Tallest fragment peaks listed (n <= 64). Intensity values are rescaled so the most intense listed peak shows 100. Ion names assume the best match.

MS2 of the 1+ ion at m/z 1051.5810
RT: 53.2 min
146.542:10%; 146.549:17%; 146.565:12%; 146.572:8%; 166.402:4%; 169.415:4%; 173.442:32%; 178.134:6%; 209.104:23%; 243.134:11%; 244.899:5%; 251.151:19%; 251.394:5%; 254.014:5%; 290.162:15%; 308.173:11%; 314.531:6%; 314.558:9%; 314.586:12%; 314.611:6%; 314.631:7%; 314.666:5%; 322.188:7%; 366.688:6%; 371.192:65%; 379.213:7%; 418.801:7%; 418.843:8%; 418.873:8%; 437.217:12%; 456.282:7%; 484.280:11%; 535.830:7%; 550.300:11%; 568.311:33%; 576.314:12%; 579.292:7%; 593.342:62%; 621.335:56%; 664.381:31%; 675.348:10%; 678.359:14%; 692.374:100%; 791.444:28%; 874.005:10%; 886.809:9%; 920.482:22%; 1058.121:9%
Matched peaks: y(5) at 568.31, b(2) at 243.13, b(3) at 371.19, b(4) at 484.28, b(5) at 621.34, b(6) at 692.37, b(7) at 791.44, b(8) at 920.48, y(5)-H2O at 550.30, b(6)-NH3 at 675.35, a(4) at 456.28, a(5) at 593.34, a(6) at 664.38, int. HA at 209.10, int. LH at 251.15, int. HAV at 308.17, int. LHA at 322.19, int. HAVE at 437.22
Assignment: LEQLHAVEI, firm, 99%
Mass error: +2.6 ppm
Explained intensity: 66%
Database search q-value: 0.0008
Source protein: Tudor-interacting repair regulator protein (NUDT16L1, Q9BRJ7)
Residues: 119-127
Organism: Homo sapiens
Precursor neutral mass: 1050.574 Da
Residues the ladder does not order: L1-E2

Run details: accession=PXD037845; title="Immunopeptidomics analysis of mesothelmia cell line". In terms of species, the sample is from Homo sapiens. No protease was used to prepare these peptides. Acquisition instrument: Orbitrap Fusion.